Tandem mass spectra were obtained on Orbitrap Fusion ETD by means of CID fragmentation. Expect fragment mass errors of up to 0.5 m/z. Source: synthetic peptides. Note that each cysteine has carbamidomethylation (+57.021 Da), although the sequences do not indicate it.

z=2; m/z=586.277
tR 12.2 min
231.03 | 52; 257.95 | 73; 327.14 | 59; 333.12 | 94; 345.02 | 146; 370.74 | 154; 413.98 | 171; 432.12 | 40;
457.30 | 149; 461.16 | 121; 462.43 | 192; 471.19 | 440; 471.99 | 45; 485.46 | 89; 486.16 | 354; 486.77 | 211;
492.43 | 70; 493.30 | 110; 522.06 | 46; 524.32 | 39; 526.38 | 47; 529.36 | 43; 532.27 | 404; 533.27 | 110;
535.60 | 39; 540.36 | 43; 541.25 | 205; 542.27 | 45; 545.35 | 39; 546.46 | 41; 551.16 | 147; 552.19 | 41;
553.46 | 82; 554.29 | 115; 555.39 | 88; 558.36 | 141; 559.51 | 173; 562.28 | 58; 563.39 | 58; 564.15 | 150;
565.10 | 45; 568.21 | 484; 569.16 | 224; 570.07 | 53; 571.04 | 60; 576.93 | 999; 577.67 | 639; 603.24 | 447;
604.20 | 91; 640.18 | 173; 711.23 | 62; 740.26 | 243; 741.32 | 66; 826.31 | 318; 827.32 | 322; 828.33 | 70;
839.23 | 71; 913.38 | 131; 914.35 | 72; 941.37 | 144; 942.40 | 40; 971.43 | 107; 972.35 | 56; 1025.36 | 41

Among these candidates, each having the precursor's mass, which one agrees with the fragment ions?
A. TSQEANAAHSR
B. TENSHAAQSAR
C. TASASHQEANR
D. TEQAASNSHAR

Answer: B
Tally of matched b and y ions: 3 for A, 18 for B, 2 for C and 4 for D.

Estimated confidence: 0.99
Assigned peaks: 231.03 b2, 327.14 b3-H2O, 333.12 y3, 345.02 b3, 370.74 y7++, 413.98 b4-H2O or y8++, 432.12 b4, 461.16 y4, 471.19 y9++, 532.27 y5, 533.27 y5 M+1, 551.16 b5-H2O, 569.16 b5, 570.07 b5 M+1, 576.93 precursor-H2O++, 603.24 y6, 604.20 y6 M+1, 640.18 b6, 711.23 b7, 740.26 y7, 741.32 y7 M+1, 827.32 y8, 828.33 y8 M+1, 839.23 b8, 941.37 y9, 942.40 y9 M+1